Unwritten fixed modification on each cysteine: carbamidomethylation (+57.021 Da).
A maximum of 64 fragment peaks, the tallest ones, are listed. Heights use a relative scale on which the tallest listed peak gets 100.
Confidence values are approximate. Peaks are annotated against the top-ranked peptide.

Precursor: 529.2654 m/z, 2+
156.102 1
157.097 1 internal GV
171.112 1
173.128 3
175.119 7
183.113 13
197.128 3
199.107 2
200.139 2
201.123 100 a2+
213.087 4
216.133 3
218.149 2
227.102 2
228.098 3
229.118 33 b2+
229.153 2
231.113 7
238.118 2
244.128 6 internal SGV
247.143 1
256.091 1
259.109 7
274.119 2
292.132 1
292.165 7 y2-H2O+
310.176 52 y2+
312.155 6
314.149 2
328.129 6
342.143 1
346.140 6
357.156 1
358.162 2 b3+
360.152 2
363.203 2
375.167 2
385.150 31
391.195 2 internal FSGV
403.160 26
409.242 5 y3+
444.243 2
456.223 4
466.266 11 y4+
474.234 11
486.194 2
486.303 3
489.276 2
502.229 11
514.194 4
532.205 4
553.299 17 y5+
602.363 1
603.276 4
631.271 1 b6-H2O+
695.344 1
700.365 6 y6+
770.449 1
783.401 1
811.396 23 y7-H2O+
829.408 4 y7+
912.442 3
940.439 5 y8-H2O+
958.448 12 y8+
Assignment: VET(+27.99)FSGVYK
Confidence: 0.90
PTMs: formylation on T3
Molecular formula: C49H72N10O16
Calculated mass: 1056.5128 Da
Cleavages seen: 7 of 8
Protein match: Small ribosomal subunit protein eS7 (Rps7, P62082)
Position in protein: 170-178
Protein's organism: Mus musculus
Neutral mass: 1056.516 Da

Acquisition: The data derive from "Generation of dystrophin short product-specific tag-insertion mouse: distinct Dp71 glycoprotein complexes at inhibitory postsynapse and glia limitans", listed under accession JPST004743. Sample species: Mus musculus. For digestion, trypsin was used. Which instrument and fragmentation? Q Exactive and HCD.